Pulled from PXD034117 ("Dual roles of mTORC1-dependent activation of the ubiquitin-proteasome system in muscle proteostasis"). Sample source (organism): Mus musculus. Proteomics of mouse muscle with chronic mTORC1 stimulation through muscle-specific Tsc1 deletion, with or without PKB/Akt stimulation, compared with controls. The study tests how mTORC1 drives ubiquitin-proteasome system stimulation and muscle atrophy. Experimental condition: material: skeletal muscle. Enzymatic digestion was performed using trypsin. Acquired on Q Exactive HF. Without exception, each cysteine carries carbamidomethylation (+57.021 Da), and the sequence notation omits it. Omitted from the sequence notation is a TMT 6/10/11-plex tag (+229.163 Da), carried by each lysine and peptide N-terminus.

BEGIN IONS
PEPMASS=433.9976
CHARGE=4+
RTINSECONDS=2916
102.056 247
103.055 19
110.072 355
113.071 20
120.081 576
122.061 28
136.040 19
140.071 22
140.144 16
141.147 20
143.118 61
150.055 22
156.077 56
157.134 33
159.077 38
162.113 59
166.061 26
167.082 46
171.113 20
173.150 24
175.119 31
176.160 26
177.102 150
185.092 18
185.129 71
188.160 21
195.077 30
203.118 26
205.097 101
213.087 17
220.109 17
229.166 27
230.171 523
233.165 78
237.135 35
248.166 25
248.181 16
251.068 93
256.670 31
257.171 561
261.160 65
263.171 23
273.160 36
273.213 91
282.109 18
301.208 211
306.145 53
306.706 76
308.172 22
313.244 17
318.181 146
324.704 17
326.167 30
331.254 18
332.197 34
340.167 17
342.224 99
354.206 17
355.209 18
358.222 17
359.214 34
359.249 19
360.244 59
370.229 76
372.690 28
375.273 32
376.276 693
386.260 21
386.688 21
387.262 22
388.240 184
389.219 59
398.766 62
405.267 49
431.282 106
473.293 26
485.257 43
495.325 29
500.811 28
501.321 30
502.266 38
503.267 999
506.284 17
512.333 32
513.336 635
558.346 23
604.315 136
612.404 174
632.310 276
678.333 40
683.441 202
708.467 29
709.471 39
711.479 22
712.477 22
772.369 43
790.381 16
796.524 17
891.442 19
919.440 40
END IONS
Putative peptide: ASDETGFIAVHK (0.99)
Cleavages seen: 11 of 11
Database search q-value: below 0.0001
Protein's organism: Mus musculus
Observed mass: 1731.961 Da
Fragment ions: {"E immonium": 102.056, "H immonium": 110.072, "F immonium": 120.081, "int(AV-CO)": 143.118, "int(IA-CO)": 157.134, "int(TG)": 159.077, "int(AV)": 171.113, "int(GF-CO)": 177.102, "int(IA)": 185.129, "int(GF)": 205.097, "intact tag": 230.171, "int(FI-CO)": 233.165, "int(VH)": 237.135, "y2²⁺": 257.171, "int(FI)": 261.160, "a1": 273.213, "b1": 301.208, "int(TGF)": 306.145, "y3²⁺": 306.706, "int(AVH)": 308.172, "int(GFI)": 318.181, "int(FIA)": 332.197, "y4²⁺": 342.224, "y1-NH3": 359.249, "a2": 360.244, "b2-H2O": 370.229, "y1": 376.276, "b2": 388.240, "int(GFIA)": 389.219, "y5²⁺": 398.766, "b3-H2O": 485.257, "y2-H2O": 495.325, "y7²⁺": 500.811, "b3": 503.267, "y2": 513.336, "a4": 604.315, "y3": 612.404, "b4": 632.310, "y4": 683.441, "b6-H2O": 772.369, "b6": 790.381, "y5": 796.524, "b7-H2O": 919.440}